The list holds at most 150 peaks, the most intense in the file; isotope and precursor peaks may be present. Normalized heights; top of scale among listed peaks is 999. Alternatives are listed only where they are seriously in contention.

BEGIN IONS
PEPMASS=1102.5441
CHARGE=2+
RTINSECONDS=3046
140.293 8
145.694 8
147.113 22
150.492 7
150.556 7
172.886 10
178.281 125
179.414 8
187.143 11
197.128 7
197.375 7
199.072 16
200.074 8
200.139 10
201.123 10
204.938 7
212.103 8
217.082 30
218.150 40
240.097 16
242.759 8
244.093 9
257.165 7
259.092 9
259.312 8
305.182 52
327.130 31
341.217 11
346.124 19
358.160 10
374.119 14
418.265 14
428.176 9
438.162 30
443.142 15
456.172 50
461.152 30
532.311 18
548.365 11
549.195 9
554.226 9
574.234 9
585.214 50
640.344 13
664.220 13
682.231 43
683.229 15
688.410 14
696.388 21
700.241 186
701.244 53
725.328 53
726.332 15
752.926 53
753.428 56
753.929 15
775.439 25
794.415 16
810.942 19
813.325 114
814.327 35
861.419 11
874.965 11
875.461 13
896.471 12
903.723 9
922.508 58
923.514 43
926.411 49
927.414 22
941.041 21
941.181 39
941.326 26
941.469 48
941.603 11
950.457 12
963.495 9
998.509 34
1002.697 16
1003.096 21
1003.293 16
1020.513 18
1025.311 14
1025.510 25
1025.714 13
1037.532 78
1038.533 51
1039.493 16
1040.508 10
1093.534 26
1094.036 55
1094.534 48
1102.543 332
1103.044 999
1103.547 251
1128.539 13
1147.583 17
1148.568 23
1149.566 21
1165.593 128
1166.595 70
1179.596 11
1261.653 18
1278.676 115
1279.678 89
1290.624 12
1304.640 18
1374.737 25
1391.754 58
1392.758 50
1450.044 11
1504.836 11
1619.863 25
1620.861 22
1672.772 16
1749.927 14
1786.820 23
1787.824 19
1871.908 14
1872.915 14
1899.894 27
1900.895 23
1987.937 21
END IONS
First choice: (pyro)-QQSEEDLLLQDFSRNLSAK [very high]
Calculated monoisotopic mass: 2203.0757 Da; Precursor error: -0.9 ppm; Matched intensity: 57%; Cleavages seen: 17 of 18; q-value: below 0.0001; Order not fixed by the main ion series: Q1-Q2
Fragment matches: y1 = 147.113; int SE-H2O = 199.072; y2-H2O = 200.139; y2-NH3 = 201.123; a2 = 212.103; int SE = 217.082; y2 = 218.150; b2 = 240.097; int QD = 244.093; int EE = 259.092; y3 = 305.182; b3 = 327.130; int SEE = 346.124; int EDL = 358.160; int EED = 374.119; y4 = 418.265; a4 = 428.176; b4-H2O = 438.162; b4 = 456.172; int SEED = 461.152; y5 = 532.311; b5 = 585.214; b6-H2O = 682.231; b6-H2O isotope = 683.229; y6 = 688.410; y12++ = 696.388; b6 = 700.241; b6 isotope = 701.244; y13++ = 752.926; y13++ isotope = 753.428; y13++ 2nd isotope = 753.929; y7 = 775.439; b7 = 813.325; b7 isotope = 814.327; y15++ = 874.965; y15++ isotope = 875.461; y8 = 922.508; y8 isotope = 923.514; b8 = 926.411; b8 isotope = 927.414; b16++ = 950.457; y9-NH3 = 1020.513; y9 = 1037.532; y9 isotope = 1038.533; b9 = 1039.493; precursor-H2O++ = 1093.534; precursor-NH3++ = 1094.036; precursor-NH3++ isotope = 1094.534; precursor++ = 1102.543; y10-H2O = 1147.583; y10-NH3 = 1148.568; y10-NH3 isotope = 1149.566; y10 = 1165.593; y10 isotope = 1166.595; y11-NH3 = 1261.653; y11 = 1278.676; y11 isotope = 1279.678; y12-NH3 = 1374.737; y12 = 1391.754; y12 isotope = 1392.758; y13 = 1504.836; y14 = 1619.863; y14 isotope = 1620.861; b14 = 1672.772; b15 = 1786.820; b15 isotope = 1787.824; a16 = 1871.908; a16 isotope = 1872.915; b16 = 1899.894; b16 isotope = 1900.895

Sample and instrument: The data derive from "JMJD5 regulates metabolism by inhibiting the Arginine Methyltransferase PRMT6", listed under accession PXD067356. The study covers Homo sapiens and Mus musculus. Recorded for this sample: genotype: JMJD5 catalytically dead mutant. For digestion, trypsin was used. The peptide ions were fragmented by HCD; the mass spectrometer was Orbitrap Fusion Lumos.